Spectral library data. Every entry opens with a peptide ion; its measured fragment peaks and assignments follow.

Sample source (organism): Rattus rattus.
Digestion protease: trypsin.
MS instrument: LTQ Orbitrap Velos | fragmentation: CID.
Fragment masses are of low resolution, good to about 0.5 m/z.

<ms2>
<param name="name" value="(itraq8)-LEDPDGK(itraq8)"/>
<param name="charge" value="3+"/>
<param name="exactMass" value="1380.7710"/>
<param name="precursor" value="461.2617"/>
<masses>213.27 219.44 245.36 255.02 305.46 328.38 331.96 333.00 352.01 360.02 361.01 367.83 380.36 409.48 417.80 418.47 419.45 429.08 466.42 473.82 482.73 508.37 509.38 530.42 539.43 547.33 548.31 565.11 582.43 605.28 623.27 647.26 648.26 662.19 663.17 664.16 702.22 718.20 720.23 874.17</masses>
<heights>49 25 23 48 34 32 33 32 569 75 1000 28 53 245 45 386 33 23 26 35 33 153 26 47 65 214 53 81 23 26 54 26 29 600 137 44 49 43 25 23</heights>
<ion>"" "" "" "" "" "" "" "" "" "" "y4++" "" "b4++" "y5-H2O++ or y5-NH3++" "" "y5++" "" "" "b6++" "" "y6++" "y2+" "y2+ isotope" "" "" "b2+" "b2+ isotope" "" "" "y3-H2O+" "y3+" "" "" "b3+" "b3+ isotope" "" "" "" "y4+" ""</ion>
</ms2>
Confidence: 98%

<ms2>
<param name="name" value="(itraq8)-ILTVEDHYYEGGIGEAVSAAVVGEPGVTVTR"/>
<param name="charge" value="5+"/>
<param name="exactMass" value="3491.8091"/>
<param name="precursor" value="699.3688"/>
<masses>365.44 476.37 507.98 557.60 592.99 599.15 618.27 628.68 632.55 661.15 672.04 717.96 721.39 729.50 730.53 746.91 764.62 765.24 784.68 794.34 795.03 827.45 841.72 850.24 858.61 860.08 860.73 879.34 897.95 898.69 915.61 916.60 922.46 926.72 991.23 1014.59 1026.79 1027.63 1076.87 1191.12</masses>
<heights>616 453 166 113 169 144 136 184 177 177 222 211 122 1000 374 349 293 150 195 469 155 476 810 116 134 188 479 277 402 455 450 161 154 282 172 110 321 126 152 150</heights>
<ion>"y7++" "y4+" "y10++" "" "y12++" "" "" "y13++" "b3+ or y6+" "" "y14++" "" "y15++" "y7+" "y7+ isotope" "" "" "" "b10++" "" "" "" "b12++" "y18++" "y8+" "" "b5+" "" "" "" "y9+" "y9+ isotope" "" "b14++ or y20-NH3++" "b15++" "y10+" "b16++" "" "" ""</ion>
</ms2>
Confidence: 99%

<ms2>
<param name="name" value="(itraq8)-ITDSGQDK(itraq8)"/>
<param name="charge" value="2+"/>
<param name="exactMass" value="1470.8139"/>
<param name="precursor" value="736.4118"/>
<masses>219.23 234.43 235.35 304.32 305.46 338.33 339.39 388.56 390.44 418.33 419.44 451.31 452.49 459.39 519.29 590.43 632.57 633.55 634.43 635.50 636.51 694.64 703.64 751.62 838.60 839.76 953.69 1021.63 1022.73 1038.66 1054.82 1055.85 1149.78 1150.73 1167.78 1168.75 1251.79 1253.94 1254.86 1309.96</masses>
<heights>163 75 210 85 126 91 256 86 100 619 107 1000 129 65 94 80 125 80 765 204 85 84 81 121 489 75 119 467 189 133 498 76 143 63 502 210 94 123 110 116</heights>
<ion>"" "" "" "" "" "" "" "" "a1+" "b1+" "b1+ isotope" "y1+" "y1+ isotope" "" "b2+" "" "" "" "b3+" "b3+ isotope" "" "y3+" "b4-H2O+" "y4+" "y5+" "y5+ isotope" "y6+" "b7+" "b7+ isotope" "" "y7+" "y7+ isotope" "" "" "" "" "" "" "" ""</ion>
</ms2>
Confidence: 99%